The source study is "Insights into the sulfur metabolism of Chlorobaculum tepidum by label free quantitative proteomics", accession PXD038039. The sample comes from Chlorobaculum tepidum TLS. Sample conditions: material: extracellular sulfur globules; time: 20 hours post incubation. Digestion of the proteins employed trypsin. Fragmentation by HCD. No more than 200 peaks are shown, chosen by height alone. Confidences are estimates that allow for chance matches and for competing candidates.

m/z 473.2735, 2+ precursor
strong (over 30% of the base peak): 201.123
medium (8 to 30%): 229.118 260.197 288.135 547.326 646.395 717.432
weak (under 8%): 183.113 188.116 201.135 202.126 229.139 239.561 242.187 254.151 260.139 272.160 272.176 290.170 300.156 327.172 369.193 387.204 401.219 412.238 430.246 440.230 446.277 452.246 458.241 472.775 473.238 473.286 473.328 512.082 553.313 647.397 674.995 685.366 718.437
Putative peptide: DLAVTWLK (prob. 99%)
Modified residues: none | Formula: C45H72N10O12 | Calculated mass: 944.5331 Da | Precursor error: -0.7 ppm | Neutral mass: 944.532 Da | Order not fixed by the main ion series: D1-L2, L7-K8
Explained peaks: 201.12 a2, 202.13 a2 M+1, 229.12 b2, 242.19 y2-H2O, 260.14 TW-CO internal, 260.20 y2, 272.16 a3, 288.14 TW internal, 300.16 b3, 369.19 VTW-H2O internal, 387.20 VTW internal, 401.22 TWL internal, 446.28 y3, 458.24 AVTW internal, 547.33 y4, 646.40 y5, 647.40 y5 M+1, 717.43 y6, 718.44 y6 M+1